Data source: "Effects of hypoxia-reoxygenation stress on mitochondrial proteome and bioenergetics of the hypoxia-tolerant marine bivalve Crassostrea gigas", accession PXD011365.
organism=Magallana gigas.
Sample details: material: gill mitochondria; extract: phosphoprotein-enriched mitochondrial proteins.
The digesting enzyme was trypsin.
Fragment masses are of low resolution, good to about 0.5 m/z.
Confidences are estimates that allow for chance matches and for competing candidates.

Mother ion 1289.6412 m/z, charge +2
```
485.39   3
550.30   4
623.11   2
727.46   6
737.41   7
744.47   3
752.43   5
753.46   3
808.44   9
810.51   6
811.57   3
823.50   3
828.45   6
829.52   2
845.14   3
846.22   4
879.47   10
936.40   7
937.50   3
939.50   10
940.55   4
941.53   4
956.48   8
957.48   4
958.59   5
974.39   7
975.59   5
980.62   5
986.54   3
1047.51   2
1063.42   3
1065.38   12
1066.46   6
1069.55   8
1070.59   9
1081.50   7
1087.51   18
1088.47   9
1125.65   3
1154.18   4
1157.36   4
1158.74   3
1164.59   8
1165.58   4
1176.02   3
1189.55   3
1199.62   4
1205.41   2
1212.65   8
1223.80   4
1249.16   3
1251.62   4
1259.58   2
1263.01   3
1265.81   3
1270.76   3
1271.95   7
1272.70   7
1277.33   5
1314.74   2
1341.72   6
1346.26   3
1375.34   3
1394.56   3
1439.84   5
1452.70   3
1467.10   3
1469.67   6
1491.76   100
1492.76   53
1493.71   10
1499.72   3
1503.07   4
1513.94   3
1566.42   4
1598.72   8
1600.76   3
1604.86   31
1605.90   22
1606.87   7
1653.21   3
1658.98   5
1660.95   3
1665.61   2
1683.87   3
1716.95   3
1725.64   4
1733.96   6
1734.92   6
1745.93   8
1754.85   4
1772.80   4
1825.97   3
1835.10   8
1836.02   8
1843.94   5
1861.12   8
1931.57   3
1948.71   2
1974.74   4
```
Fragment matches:
550.30 → y4
752.43 → y6 +SD
823.50 → y7 +A
936.40 → y8 +L
1065.38 → y9 +E
1164.59 → y10 +V
1491.76 → y13 +PVM
1604.86 → y14 +L
1733.96 → y15 +E
1835.10 → y16 +T
744.47 → b6
974.39 → b8 +TE
1087.51 → b9 +L
1047.51 → y9-H2O
1716.95 → y15-NH3
727.46 → b6-NH3
828.45 → b7-NH3
956.48 → b8-H2O
1069.55 → b9-H2O
1070.59 → b9-NH3
829.52 → b7-NH3 M+1
937.50 → y8 M+1
1066.46 → y9 M+1
1088.47 → b9 M+1
1165.58 → y10 M+1
1492.76 → y13 M+1
1605.90 → y14 M+1
1734.92 → y15 M+1
1836.02 → y16 M+1
Leading candidate: QLMEELTELPVMVELASDFLDR, probability 0.99
Modified residues: none
Formula: C113H184N26O38S2
Theoretical neutral mass: 2577.2706 Da
Precursor mass error: -1.1 ppm
Matched intensity: 54%